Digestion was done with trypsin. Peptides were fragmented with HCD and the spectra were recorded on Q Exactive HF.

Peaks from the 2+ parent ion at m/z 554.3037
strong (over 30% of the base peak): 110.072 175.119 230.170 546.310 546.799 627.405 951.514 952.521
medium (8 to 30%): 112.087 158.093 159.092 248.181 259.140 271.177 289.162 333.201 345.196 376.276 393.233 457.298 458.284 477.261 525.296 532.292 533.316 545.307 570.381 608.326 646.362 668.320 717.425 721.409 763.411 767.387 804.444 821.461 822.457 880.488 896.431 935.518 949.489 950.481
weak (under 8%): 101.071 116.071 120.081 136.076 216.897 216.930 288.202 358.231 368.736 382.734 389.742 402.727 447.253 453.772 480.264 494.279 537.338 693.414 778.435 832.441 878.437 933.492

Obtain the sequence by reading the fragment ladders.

The precursor ion (m/z 554.3037, charge 2+) has a neutral mass of 1106.593 Da.

We read the b series from the N-terminus, starting from a proton (1.007):
b1 345.196: +344.189 = D with the terminal +229.16
b2 458.284: +113.088 = L/I
b3 545.307: +87.023 = S
b4 646.362: +101.055 = T
b5 832.441: +186.079 = W
b6 933.492: +101.051 = T
The whole peptide (MH+ - H2O) lies 156.10 above the last b ion, matching R

The peptide in the match is [TMT6plex]-DLSTWTR, at 1106.592 Da by calculation. These steps cannot tell L from I.

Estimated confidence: 98%
Peak annotations: 112.087 (immonium R-17); 158.093 (y(1)-17); 159.092 (immonium W); 175.119 (y(1)); 230.170 (intact tag); 259.140 (y(2)-17); 345.196 (b(1)); 458.284 (b(2)); 545.307 (b(3)); 646.362 (b(4)); 763.411 (y(6)); 804.444 (a(5)); 832.441 (b(5)); 933.492 (b(6))